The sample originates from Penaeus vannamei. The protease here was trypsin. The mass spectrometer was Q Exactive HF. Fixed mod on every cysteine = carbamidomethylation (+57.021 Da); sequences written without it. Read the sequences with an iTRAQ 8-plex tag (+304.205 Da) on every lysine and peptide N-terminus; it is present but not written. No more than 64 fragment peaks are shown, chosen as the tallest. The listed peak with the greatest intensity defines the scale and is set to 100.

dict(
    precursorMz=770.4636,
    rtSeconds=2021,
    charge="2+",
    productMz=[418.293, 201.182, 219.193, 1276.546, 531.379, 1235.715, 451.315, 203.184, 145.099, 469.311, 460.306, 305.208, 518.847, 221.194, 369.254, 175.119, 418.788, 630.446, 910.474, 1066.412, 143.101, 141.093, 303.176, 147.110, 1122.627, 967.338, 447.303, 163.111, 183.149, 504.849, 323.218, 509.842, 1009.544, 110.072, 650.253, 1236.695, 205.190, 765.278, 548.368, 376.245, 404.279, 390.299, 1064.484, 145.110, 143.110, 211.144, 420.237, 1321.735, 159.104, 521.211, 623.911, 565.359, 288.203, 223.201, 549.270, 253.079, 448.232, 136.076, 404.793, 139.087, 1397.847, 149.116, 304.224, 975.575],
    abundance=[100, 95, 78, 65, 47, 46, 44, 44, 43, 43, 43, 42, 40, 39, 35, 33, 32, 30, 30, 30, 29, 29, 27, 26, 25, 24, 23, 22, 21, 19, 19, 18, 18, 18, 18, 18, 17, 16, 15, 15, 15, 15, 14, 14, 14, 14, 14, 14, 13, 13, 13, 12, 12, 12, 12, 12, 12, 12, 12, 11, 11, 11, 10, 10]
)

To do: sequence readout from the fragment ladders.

The neutral mass is 1538.913 Da for the 2+ precursor at m/z 770.4636.

y ions read from the C-terminal end; the starting point is water plus a proton (19.018):
y1 451.315: +432.297 = K(+304.21)
y2 565.359: +114.044 = N
y? 910.474: +345.115 = an open gap
y? 1009.544: +99.070 = V
y? 1122.627: +113.083 = L/I
Taking the last y ion from MH+ leaves 417.29 = L/I with the terminal +304.21

b series | from N-terminus | start H+ (1.007):
b1 418.293: +417.286 = L/I with the terminal +304.21
b2 531.379: +113.086 = L/I
b3 630.446: +99.067 = V

That gives LLV[gap 345.115]NK; these steps do not settle the rest. L is written for L/I.

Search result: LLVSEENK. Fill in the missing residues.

345.115 = SEE (calculated 345.117)
The whole peptide comes to 1538.913 Da, against 1538.913 measured.

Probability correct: 0.98
Fragment assignments:
| m/z | ion |
|---|---|
| 451.315 | y1 |
| 565.359 | y2 |
| 910.474 | y5 |
| 1009.544 | y6 |
| 1122.627 | y7 |
| 418.293 | b1 |
| 531.379 | b2 |
| 630.446 | b3 |
| 390.299 | a1 |